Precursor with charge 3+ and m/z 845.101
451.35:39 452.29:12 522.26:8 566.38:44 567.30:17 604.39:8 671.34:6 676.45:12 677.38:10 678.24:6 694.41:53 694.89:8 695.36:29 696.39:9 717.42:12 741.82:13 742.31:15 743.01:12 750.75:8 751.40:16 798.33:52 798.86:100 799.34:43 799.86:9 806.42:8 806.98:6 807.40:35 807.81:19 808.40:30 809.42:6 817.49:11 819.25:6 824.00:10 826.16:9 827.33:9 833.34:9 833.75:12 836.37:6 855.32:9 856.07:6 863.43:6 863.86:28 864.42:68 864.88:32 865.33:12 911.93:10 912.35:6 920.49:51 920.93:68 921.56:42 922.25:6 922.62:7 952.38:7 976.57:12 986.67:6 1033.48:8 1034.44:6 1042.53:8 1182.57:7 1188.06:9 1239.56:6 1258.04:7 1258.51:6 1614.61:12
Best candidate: [TMTpro]-MLGETC[Carbamidomethyl]ADC[Carbamidomethyl]GTILLQDK[TMTpro] 0.99
Molecular formula: C94[13C]14H183N23[15N]4O35S3
Intensity explained: 34%
From protein: Protein ZNRD2 (ZNRD2, O60232)
Protein positions: 48-64
Measured neutral mass: 2532.281 Da
Order taken from the database: M1-T5, C6-D8, C9-T11
Assignments:
y(1)	451.35
y(2)	566.38
y(3)	694.41
b(5)	836.37
b(8)	1182.57
b(11)(2+)	750.75
b(13)(2+)	863.86
b(4)-H2O	717.42
b(11)-H2O(2+)	741.82
b(12)-H2O(2+)	798.33
y(9)(2+) or y(3)-H2O	676.45
y(4) or b(12)(2+)	807.40
y(5) or b(14)(2+)	920.49
y(1)+i	452.29
y(2)+i	567.30

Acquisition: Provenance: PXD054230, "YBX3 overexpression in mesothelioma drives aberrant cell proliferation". Sample species: Homo sapiens. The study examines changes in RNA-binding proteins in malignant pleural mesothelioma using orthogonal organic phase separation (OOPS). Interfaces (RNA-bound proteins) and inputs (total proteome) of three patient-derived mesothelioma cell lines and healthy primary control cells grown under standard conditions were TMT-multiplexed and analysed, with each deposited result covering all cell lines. The sample: material: cultured cells; mixed conditions: mesothelioma patient-derived cell lines 7T, 8T, 13T and healthy primary control cells. Digestion protease: trypsin. The peptide ions were fragmented by CID; the mass spectrometer was Orbitrap Fusion Lumos. Fragment masses are of low resolution, good to about 0.5 m/z.